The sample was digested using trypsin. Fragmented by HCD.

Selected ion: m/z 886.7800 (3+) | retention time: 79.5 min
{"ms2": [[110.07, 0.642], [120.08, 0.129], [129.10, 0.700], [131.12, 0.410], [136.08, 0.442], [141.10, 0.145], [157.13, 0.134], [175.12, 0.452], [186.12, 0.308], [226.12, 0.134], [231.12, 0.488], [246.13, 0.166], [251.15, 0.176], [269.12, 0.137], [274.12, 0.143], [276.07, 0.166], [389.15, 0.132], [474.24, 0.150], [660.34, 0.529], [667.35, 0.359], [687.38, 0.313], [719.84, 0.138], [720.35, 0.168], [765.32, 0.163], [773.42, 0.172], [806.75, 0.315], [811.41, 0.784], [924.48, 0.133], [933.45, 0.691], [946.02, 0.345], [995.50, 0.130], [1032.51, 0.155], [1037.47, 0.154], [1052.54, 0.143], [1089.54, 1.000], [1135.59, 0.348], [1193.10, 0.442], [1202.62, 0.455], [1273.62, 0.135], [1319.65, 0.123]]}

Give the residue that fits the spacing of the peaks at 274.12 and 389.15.
The match is aspartate (D): gap 115.03, residue mass 115.03.

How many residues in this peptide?
Peptide length = 23 residues.

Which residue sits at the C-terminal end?
R, that is, arginine.

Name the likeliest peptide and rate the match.
LC[+57.0215]DSYEIRPGKHLGVC[+57.0215]ISVANNR - very high

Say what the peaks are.
175.12,y1
474.24,y4
660.34,y6
773.42,y7
933.45,y8
1032.51,y9
1089.54,y10
1202.62,y11
946.02,y17 2+
1135.59,y20 2+
1193.10,y21 2+
274.12,b2
389.15,b3
1037.47,b8
1319.65,b11
719.84,b12-H2O 2+
720.35,b12-NH3 2+
246.13,a2
186.12,GK internal
251.15,HL internal
110.07,Imm-H
136.08,Imm-Y

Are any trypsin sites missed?
1, on the C-terminal side of K11.

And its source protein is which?
Heterogeneous nuclear ribonucleoprotein R (HNRNPR, O43390), residues 225 to 247.

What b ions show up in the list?
b2, b3, b8 and b11.